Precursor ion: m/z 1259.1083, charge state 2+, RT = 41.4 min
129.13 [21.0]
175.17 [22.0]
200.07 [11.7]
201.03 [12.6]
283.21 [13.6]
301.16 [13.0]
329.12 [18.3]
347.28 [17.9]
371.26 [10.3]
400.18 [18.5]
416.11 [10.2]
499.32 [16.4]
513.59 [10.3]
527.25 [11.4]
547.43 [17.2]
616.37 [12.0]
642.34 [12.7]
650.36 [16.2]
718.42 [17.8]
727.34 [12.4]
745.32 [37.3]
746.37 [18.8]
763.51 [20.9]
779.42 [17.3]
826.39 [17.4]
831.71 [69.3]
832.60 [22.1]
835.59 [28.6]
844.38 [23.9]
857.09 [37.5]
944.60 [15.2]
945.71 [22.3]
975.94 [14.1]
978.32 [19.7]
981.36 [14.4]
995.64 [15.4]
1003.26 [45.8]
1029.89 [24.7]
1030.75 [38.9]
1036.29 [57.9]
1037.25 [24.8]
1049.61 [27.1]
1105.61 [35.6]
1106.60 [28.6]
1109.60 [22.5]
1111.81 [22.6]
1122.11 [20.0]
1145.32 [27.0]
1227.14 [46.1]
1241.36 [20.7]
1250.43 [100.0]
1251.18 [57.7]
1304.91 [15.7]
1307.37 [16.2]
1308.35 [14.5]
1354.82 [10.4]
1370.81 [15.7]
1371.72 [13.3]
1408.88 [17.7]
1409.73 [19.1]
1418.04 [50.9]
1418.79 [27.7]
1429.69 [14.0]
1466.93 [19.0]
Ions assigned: y3 +SLK 347.28, y5 +SI 547.43, y7 +SE 763.51, y10 +SKA 1049.61, y13 +PFD 1408.88, y18++ 1003.26, y21++ +NGI 1145.32, b4 400.18, b6 +IH 650.36, b7 +E 779.42, b9 +ES 995.64, b10 +N 1109.60, y1-H2O 129.13, y3-H2O 329.12, y7-H2O 745.32, y9-H2O 944.60, b9-NH3 978.32, a2 201.03, p-H2O++ 1250.43, y7-H2O M+1 746.37, y13 M+1 1409.73
Proposed sequence: EVNGIHEESNPFDSKASESISLK, high
Mods: none; Matched intensity: 34%; Bond coverage: 11 of 22; Protein: LIM domain only 7 (Lmo7, A0AAQ4VMW3); Residues: 1163-1185; Taxon: Mus musculus

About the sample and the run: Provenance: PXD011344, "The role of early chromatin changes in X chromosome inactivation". The specimen is from Mus musculus. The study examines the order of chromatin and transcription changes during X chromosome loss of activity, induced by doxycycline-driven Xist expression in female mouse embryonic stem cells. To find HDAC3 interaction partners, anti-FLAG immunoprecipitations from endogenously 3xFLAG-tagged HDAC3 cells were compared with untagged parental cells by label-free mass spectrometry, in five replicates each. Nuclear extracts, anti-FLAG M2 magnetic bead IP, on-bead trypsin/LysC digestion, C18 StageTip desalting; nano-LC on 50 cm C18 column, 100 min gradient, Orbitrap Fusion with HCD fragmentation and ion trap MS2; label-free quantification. Sample details: strain: TX1072 female embryonic stem cell line or derived clone; material: embryonic stem cell nuclear extract; extract: anti-FLAG immunoprecipitation, on-bead digest. Cleavage enzyme: trypsin. The instrument in this experiment was Orbitrap Fusion; ions were fragmented by HCD. Fragment m/z values are accurate only to about 0.5.